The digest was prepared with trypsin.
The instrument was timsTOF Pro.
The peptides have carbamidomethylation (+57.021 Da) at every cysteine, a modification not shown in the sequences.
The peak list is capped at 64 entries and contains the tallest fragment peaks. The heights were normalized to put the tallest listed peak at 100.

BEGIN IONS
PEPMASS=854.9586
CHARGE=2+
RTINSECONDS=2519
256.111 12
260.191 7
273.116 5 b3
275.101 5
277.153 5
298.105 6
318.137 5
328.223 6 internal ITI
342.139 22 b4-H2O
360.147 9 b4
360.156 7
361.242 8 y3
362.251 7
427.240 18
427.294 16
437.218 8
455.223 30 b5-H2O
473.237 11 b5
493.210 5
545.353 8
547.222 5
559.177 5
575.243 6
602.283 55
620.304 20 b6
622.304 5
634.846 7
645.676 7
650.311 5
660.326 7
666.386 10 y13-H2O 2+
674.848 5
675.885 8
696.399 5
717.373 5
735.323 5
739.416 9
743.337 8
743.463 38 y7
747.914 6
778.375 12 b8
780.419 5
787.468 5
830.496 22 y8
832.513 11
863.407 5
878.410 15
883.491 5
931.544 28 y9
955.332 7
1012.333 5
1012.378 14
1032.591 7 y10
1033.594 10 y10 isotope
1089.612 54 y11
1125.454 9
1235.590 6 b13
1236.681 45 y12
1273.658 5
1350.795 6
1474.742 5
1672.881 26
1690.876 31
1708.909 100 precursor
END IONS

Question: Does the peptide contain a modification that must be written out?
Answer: No, there is none to report.

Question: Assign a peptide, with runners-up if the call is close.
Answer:
1) NTGSLFGTTSPTAITIK - 0.99

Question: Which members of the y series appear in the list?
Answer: y3, y7, y8, y9, y10, y11 and y12.

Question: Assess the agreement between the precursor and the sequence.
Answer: Calculation gives m/z 854.9594, hence an error of -1.0 ppm.

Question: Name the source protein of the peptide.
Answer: Flagellar hook protein FlgE (flgE, P35806), residues 394 to 410.